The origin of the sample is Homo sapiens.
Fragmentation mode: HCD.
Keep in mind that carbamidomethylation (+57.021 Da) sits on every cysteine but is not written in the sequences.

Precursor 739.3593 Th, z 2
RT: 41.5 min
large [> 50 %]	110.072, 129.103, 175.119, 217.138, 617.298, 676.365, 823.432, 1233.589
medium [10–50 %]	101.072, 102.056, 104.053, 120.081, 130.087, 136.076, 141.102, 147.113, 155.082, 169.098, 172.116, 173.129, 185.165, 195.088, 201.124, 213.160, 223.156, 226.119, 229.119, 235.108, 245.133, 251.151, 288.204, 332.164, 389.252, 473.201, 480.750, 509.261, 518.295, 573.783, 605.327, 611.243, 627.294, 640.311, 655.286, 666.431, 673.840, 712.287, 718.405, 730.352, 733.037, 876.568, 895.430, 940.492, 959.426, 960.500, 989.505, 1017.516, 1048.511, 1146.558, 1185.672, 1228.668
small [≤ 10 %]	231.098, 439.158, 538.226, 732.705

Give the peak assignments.
imm. E (102.056), imm. M (104.053), imm. H (110.072), imm. F (120.081), int IS-CO (173.129), y1 (175.119), int GH (195.088), int IS (201.124), a2 (217.138), int ET (231.098), b2 (245.133), y2 (288.204), b3 (332.164), y3 (389.252), y8++ (480.750), y9++ (509.261), y4 (518.295), y10++ (573.783), y5 (605.327), y11++ (617.298), a6 (627.294), b6 (655.286), y12++ (673.840), y6 (676.365), prec-H2O++ (730.352), y7 (823.432), y8 (960.500), y9 (1017.516), y10 (1146.558), y11 (1233.589)

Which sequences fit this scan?
MISEGHFASETIR
Probability: 99%

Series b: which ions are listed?
b2, b3 and b6.

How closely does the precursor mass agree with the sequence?
Theoretical m/z 739.3588; mass error +0.6 ppm.

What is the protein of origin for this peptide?
Spectrin alpha chain, non-erythrocytic 1 (SPTAN1, Q13813), residues 109 to 121.